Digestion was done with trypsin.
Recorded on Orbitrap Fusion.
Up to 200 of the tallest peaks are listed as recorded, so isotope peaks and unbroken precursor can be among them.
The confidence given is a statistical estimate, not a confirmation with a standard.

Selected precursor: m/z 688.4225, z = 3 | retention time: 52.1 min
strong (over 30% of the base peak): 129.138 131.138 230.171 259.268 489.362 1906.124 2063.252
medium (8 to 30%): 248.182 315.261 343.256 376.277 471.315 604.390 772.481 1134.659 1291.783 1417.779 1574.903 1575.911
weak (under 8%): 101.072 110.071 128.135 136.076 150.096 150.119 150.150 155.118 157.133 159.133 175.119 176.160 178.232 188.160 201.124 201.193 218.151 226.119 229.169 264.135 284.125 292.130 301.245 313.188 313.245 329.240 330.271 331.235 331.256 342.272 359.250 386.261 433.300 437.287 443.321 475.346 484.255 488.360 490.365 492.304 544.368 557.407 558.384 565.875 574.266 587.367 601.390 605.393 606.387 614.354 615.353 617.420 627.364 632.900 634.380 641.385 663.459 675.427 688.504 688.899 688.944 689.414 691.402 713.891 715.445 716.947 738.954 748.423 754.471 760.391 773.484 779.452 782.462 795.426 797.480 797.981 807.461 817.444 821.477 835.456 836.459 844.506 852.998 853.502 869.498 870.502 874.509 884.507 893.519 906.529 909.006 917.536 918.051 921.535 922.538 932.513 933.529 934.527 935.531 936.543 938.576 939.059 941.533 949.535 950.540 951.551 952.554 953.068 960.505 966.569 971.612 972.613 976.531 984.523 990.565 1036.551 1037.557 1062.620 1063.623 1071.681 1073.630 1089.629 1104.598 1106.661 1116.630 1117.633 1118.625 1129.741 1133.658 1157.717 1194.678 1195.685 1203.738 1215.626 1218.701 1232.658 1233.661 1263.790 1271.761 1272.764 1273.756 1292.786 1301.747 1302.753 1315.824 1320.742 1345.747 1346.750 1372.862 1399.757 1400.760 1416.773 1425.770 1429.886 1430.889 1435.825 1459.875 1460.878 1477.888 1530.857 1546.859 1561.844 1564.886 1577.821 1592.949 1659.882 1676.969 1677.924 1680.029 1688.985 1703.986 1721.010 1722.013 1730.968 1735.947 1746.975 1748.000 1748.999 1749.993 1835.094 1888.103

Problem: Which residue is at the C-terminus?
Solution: Lysine, i.e. K.

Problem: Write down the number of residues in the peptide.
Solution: Residues: 13.

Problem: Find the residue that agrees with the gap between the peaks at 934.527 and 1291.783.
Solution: Measured gap 357.256 versus residue mass 357.258: a match to lysine (K) with a TMT 6/10/11-plex tag.

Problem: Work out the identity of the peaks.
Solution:
ion	m/z
y1 +K[TMT6plex]	376.277
y2 +I	489.362
y3 +N[Deamidated]	604.390
y4 +A	675.427
y5 +P	772.481
y6 +K[TMT6plex]	1129.741
y9 +GSV	1372.862
y10 +G	1429.886
y10++	715.445
y11 +Y	1592.949
y12 +Q	1721.010
b1 +[TMT6plex]-I	343.256
b2 +Q	471.315
b3 +Y	634.380
b4 +G	691.402
b5 +G	748.423
b6 +S	835.456
b7 +V	934.527
b8 +K[TMT6plex]	1291.783
b10 +PA	1459.875
b11 +N[Deamidated]	1574.903
y1-NH3	359.250
y3-NH3	587.367
y12-NH3	1703.986
b6-H2O	817.444
a1	315.261
a2	443.321
a3	606.387
a6	807.461
a7	906.529
a8	1263.790
precursor	2063.252
int(PAN[Deamidated])	284.125
int(SVK[TMT6plex])	544.368
int(GSVK[TMT6plex])	601.390
int(K[TMT6plex]PAN[Deamidated])	641.385
imm Q	101.072
imm Y	136.076
cleaved tag	230.171
reporter	128.135
reporter	129.138
reporter	131.138
y2 isotope	490.365
y3 isotope	605.393
y5 isotope	773.484
b6 isotope	836.459
b7 isotope	935.531
b8 isotope	1292.786
b10 isotope	1460.878
b11 isotope	1575.911
y12 isotope	1722.013

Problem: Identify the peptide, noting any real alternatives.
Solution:
#1 [TMT6plex]-IQYGGSVK[TMT6plex]PAN[Deamidated]IK[TMT6plex] (0.99)

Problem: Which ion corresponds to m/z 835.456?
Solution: You are looking at b6 at m/z 835.456, which corresponds to the first 6 residues (IQYGGS), charge 1+.

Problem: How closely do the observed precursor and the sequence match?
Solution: From the calculated m/z, 688.4204, an error of +3.0 ppm follows.

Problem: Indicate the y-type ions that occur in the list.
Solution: y1, y2, y3, y4, y5, y6, y9, y10, y11 and y12.